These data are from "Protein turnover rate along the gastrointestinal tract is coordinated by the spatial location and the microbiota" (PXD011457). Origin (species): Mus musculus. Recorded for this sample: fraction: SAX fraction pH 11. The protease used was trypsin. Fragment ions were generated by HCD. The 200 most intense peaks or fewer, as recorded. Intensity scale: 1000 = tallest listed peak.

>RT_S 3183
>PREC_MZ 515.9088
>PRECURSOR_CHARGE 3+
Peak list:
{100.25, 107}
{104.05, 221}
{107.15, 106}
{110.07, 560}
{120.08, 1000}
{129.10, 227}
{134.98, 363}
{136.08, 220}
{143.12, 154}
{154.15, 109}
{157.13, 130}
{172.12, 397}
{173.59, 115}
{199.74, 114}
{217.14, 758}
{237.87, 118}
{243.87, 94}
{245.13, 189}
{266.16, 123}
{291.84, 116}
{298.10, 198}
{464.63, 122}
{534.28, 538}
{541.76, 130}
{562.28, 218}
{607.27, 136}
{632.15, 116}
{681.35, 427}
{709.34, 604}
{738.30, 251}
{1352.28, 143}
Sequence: NRGYAFVMYC[Carbamidomethyl]HK
Conf.: high, 90%
Other candidates: nothing close
Formula: C69H100N20O17S2 | Matched intensity: 56% | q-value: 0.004 | Species: Mus musculus | Precursor neutral mass: 1544.705 Da | Stretches of unproven order: N1-A5, Y9-K12
Explained peaks: {"104.05": "M immonium", "110.07": "H immonium", "120.08": "F immonium", "129.10": "y1-H2O", "136.08": "Y immonium", "266.16": "y2-H2O", "534.28": "a5", "562.28": "b5", "607.27": "y4", "681.35": "a6", "709.34": "b6", "738.30": "y5"}